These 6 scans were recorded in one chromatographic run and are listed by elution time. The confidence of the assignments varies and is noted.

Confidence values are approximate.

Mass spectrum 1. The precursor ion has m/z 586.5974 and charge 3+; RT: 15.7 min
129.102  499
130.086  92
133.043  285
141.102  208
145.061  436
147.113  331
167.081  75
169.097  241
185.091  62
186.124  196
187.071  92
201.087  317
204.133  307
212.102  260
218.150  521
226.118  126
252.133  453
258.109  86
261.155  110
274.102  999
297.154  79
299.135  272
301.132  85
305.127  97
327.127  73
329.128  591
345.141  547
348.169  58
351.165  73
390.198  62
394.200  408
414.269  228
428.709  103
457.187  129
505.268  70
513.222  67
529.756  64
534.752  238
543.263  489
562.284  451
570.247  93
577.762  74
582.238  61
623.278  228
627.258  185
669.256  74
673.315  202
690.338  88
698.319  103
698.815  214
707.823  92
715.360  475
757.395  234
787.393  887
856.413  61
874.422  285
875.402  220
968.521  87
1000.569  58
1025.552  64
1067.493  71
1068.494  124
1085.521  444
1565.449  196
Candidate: SGEAPAC[Carbamidomethyl]PNSPQGATDAK (confidence 75%)
Fragment annotation: 147.113 y1, 218.150 y2, 505.268 y5, 562.284 y6, 690.338 y7, 787.393 y8, 394.200 y8²⁺, 874.422 y9, 1085.521 y11, 543.263 y11²⁺, 623.278 y12²⁺, 145.061 b2, 274.102 b3, 345.141 b4, 513.222 b6, 129.102 y1-H2O, 130.086 y1-NH3, 673.315 y7-NH3, 856.413 y9-H2O, 428.709 y9-H2O²⁺, 1067.493 y11-H2O, 1068.494 y11-NH3, 534.752 y11-NH3²⁺, 698.319 y14-H2O²⁺, 698.815 y14-NH3²⁺, 327.127 b4-H2O, 141.102 AP-CO internal, 167.081 SP-H2O internal, 169.097 AP internal, 185.091 SP internal, 187.071 GE internal, 201.087 EA internal, 212.102 PN internal, 226.118 PQ internal, 258.109 GEA internal, 299.135 PNS internal, 329.128 PAC[Carbamidomethyl] internal, 570.247 PQGATD internal, 627.258 PAC[Carbamidomethyl]PNS internal, 133.043 imm. C(cam)

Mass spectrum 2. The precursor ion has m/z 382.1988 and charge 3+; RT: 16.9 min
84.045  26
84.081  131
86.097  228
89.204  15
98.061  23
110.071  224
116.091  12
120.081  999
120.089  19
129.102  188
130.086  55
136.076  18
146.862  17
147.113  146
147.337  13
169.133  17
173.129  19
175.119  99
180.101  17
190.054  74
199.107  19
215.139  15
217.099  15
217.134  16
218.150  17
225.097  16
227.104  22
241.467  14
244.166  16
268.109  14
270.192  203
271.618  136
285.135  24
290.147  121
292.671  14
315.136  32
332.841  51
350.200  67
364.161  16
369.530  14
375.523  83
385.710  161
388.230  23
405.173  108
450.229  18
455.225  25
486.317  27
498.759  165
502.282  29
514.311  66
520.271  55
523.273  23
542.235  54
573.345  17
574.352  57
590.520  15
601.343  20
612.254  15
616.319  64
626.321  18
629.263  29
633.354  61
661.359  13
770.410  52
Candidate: FPEHLSQSAK with an M+1 precursor (confidence 99%)
Modifications: none
Theoretical neutral mass: 1142.5720 Da
From protein: J domain-containing protein (PSYICH_LOCUS4410, A0A9P0CR77)
Position in protein: 336-345
Fragment annotation: 147.113 y1, 218.150 y2, 520.271 y5, 633.354 y6, 770.410 y7, 385.710 y7²⁺, 450.229 y8²⁺, 498.759 y9²⁺, 332.841 y9³⁺, 129.102 y1-H2O, 130.086 y1-NH3, 616.319 y6-NH3, 217.134 a2, 199.107 PE-CO internal, 227.104 PE internal, 364.161 PEH internal, 84.045 imm. E-H2O, 84.081 imm. K-NH3, 86.097 imm. L/I, 110.071 imm. H, 120.081 imm. F

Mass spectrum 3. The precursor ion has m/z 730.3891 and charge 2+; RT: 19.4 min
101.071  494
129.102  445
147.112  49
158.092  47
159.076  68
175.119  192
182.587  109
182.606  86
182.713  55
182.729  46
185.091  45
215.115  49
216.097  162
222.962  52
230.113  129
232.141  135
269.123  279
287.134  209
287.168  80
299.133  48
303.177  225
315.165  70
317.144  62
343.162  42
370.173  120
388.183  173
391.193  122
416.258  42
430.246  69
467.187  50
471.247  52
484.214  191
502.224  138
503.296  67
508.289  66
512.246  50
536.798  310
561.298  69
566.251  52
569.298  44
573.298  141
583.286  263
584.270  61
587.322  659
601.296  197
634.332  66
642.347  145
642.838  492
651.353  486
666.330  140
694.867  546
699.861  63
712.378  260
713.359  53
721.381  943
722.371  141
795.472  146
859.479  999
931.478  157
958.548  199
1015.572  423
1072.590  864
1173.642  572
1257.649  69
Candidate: unidentified

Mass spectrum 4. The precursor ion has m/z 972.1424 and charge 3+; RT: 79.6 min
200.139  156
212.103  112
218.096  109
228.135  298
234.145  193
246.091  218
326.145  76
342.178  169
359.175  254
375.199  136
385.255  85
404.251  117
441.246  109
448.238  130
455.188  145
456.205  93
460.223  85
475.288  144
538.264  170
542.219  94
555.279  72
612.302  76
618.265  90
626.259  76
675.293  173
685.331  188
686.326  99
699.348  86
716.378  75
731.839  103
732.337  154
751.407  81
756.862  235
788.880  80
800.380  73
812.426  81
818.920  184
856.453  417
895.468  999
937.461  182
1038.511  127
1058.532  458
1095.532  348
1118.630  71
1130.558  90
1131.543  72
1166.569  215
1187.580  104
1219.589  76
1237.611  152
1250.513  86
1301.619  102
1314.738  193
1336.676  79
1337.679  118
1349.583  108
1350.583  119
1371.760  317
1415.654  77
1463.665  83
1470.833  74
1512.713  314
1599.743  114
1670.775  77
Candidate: NLNVGFALDEGIASPNNEYPIFYAER with an M+1 precursor (confidence 99%)
Modifications: none
Theoretical neutral mass: 2912.3981 Da
From protein: N-acyl-aliphatic-L-amino acid amidohydrolase (PSYICH_LOCUS15695, A0A9P0DDZ4)
Position in protein: 170-195
Fragment annotation: 375.199 y3, 538.264 y4, 685.331 y5, 895.468 y7, 448.238 y7²⁺, 1058.532 y8, 1187.580 y9, 1301.619 y10, 1415.654 y11, 1512.713 y12, 756.862 y12²⁺, 1599.743 y13, 800.380 y13²⁺, 1670.775 y14, 228.135 b2, 342.178 b3, 441.246 b4, 716.378 b7, 1130.558 b11, 699.348 b7-NH3, 812.426 b8-NH3, 200.139 a2, 212.103 PN internal, 326.145 PNN internal, 455.188 PNNE internal

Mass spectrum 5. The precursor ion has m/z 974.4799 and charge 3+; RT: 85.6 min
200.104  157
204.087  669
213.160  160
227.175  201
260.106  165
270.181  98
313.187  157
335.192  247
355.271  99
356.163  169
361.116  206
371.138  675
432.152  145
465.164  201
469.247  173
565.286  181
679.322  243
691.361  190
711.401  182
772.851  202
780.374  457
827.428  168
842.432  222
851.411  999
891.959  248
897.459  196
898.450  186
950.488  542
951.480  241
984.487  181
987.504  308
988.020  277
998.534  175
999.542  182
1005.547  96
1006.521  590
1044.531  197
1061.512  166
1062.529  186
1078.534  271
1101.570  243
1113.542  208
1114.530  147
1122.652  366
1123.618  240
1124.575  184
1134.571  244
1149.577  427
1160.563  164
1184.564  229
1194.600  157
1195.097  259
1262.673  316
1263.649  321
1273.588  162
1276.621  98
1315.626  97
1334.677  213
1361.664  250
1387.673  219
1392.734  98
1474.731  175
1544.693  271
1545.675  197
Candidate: VLGINDVDASEAMNDILAQVATNTETSK with an M+2 precursor (confidence 95%)
Modifications: none
Theoretical neutral mass: 2918.4179 Da
From protein: AP-1 complex subunit gamma (PSYICH_LOCUS2400, A0A9P0G8Y9)
Position in protein: 296-323
Fragment annotation: 335.192 y3, 565.286 y5, 679.322 y6, 780.374 y7, 851.411 y8, 950.488 y9, 1078.534 y10, 1149.577 y11, 1262.673 y12, 213.160 b2, 270.181 b3, 711.401 b7, 897.459 b9, 984.487 b10, 1113.542 b11, 1184.564 b12, 1315.626 b13, 1544.693 b15, 1061.512 y10-NH3, 313.187 LAQ internal, 361.116 MND internal, 432.152 AMND internal

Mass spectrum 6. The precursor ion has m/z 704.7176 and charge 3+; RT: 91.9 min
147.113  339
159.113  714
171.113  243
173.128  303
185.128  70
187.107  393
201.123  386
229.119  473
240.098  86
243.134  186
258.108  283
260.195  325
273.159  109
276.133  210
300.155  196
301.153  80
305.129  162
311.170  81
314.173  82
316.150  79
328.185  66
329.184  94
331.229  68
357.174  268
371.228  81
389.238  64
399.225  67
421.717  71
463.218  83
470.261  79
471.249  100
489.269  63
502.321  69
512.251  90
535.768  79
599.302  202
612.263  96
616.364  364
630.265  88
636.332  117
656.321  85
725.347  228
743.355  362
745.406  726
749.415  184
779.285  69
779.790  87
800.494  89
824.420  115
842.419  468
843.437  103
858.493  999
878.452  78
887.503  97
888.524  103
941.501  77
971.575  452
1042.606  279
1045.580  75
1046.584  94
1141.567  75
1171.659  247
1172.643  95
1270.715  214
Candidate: unidentified

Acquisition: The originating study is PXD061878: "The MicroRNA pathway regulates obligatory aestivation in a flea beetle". The sample was sourced from Psylliodes chrysocephalus. Sample conditions: material: whole body, adult females (pool of 4). The protease here was trypsin. Acquisition details: instrument Q Exactive, fragmentation HCD.